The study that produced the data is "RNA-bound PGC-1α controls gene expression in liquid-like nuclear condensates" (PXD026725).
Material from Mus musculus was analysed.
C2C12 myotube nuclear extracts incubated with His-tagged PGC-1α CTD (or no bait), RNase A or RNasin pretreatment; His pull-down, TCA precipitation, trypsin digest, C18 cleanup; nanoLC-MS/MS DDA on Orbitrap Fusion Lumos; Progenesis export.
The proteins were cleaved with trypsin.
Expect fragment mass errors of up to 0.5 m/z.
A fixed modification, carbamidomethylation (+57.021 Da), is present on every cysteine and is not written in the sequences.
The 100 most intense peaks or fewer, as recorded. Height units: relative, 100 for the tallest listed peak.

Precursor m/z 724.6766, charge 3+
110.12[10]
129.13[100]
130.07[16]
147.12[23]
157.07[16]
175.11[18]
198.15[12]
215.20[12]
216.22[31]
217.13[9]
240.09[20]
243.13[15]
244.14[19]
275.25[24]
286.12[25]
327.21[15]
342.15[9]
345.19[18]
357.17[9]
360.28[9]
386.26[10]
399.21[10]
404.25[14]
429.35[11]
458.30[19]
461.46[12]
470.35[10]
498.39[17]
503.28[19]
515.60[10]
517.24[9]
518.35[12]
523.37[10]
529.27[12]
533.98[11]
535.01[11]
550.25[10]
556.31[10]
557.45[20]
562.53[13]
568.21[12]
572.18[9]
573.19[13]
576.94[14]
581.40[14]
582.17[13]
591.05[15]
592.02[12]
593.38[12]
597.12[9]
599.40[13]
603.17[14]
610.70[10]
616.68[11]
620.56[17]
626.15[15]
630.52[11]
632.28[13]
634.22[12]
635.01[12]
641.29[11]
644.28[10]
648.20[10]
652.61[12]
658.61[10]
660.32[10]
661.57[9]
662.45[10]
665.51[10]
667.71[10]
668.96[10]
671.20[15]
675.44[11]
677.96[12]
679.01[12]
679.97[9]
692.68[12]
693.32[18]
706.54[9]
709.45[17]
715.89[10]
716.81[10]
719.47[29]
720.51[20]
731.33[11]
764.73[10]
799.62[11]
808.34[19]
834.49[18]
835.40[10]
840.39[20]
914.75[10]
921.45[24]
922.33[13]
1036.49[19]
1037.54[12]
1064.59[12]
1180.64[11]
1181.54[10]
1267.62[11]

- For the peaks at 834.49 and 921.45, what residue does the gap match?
  Delta = 86.96; match: serine (S) (residue mass 87.03).

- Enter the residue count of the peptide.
  It contains 21 residues.

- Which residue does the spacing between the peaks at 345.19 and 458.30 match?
  gap=113.11; residue=leucine or isoleucine (L/I); residue mass=113.08

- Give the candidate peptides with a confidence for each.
  SKELVSSSSSGSDSDSEVEKK, probability 0.99

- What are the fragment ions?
  - y1, 147.12
- y2, 275.25
- y3, 404.25
- y4, 503.28
- y6, 719.47
- y7, 834.49
- y8, 921.45
- y8++, 461.46
- y9, 1036.49
- y10++, 562.53
- y11, 1180.64
- y11++, 591.05
- y12, 1267.62
- y13++, 677.96
- y16++, 808.34
- y18++, 914.75
- b2, 216.22
- b3, 345.19
- b4, 458.30
- b5, 557.45
- b7, 731.33
- y1-H2O, 129.13
- y3-H2O, 386.26
- b2-H2O, 198.15
- b3-H2O, 327.21
- y8 13C, 922.33
- y9 13C, 1037.54
- y11 13C, 1181.54